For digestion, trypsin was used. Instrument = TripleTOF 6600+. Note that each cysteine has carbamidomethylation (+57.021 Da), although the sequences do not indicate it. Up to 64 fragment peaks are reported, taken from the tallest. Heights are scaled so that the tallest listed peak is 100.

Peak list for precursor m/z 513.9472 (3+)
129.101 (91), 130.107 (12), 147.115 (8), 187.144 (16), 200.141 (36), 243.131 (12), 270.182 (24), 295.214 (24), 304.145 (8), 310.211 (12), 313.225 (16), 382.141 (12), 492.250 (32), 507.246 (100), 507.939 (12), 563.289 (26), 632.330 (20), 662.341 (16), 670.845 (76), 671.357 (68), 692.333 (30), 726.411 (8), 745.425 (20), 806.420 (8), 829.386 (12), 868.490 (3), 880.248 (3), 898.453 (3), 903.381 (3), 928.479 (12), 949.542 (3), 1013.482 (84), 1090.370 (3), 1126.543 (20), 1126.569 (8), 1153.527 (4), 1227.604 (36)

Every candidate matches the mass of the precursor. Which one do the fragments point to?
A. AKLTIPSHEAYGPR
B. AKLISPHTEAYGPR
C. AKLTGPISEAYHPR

Option A. Matches (b and y ions) = 11 for A, 7 for B and 5 for C.

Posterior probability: 99%
Assigned peaks: 200.141 is b2 | 295.214 is b3-H2O | 313.225 is b3 | 492.250 is y4 | 507.246 is y9^2 | 507.939 is p-H2O^3 | 563.289 is y5 | 662.341 is y12-NH3^2 | 670.845 is y12^2 | 692.333 is y6 | 829.386 is y7 | 1013.482 is y9 | 1126.569 is y10 | 1227.604 is y11